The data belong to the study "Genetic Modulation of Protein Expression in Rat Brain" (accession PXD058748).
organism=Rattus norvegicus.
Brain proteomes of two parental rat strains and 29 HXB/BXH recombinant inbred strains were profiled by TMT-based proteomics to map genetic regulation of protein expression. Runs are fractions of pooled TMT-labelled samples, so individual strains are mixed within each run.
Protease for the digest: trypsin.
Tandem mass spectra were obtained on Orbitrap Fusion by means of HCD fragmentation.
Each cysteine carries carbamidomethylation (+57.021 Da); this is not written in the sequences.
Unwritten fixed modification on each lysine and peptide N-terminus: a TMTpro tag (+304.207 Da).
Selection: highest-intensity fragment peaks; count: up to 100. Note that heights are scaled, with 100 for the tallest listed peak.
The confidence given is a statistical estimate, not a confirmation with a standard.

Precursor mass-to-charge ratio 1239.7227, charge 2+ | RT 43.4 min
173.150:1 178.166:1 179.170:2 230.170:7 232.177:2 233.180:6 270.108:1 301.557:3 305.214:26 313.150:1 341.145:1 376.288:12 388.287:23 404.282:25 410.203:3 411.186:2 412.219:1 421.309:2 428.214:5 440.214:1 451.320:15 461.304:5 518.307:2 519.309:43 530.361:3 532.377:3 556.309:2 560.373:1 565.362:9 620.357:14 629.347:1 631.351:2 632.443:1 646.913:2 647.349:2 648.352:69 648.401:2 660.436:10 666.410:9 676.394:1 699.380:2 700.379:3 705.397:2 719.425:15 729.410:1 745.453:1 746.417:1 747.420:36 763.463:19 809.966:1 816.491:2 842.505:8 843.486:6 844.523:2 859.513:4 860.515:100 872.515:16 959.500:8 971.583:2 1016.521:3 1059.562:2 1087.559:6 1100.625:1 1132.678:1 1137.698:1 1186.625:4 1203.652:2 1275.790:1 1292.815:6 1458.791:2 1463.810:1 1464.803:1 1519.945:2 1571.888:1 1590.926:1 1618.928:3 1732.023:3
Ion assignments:
ion	m/z
internal PDG	270.108
cleaved tag	305.214
internal PTN	313.150
internal PDGA	341.145
a1	376.288
b1	404.282
internal PPTN	410.203
internal PDGAV	440.214
y1	451.320
b2	519.309
internal KP	530.361
internal VK	532.377
y2	565.362
a3	620.357
b3	648.352
y3-H2O	648.401
internal GAVK	660.436
y3	666.410
a4	719.425
b4-H2O	729.410
y4-H2O	745.453
b4	747.420
y4	763.463
b10²⁺	809.966
y5-H2O	842.505
y5-NH3	843.486
y5	860.515
internal PDGAVK	872.515
b6	959.500
b7	1016.521
a8	1059.562
b8	1087.559
b9	1186.625
y6-NH3	1275.790
y6	1292.815
y9	1519.945
a10	1590.926
b10	1618.928
y11	1732.023
Top hit: VDEVPDGAVKPPTNK
Probability: 99%
Formula: C92[13C]21H187N21[15N]6O33 | Calculated monoisotopic mass: 2477.4311 Da | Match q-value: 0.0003 | Taxon: Rattus norvegicus | Order not shown by the fragments: P5-D6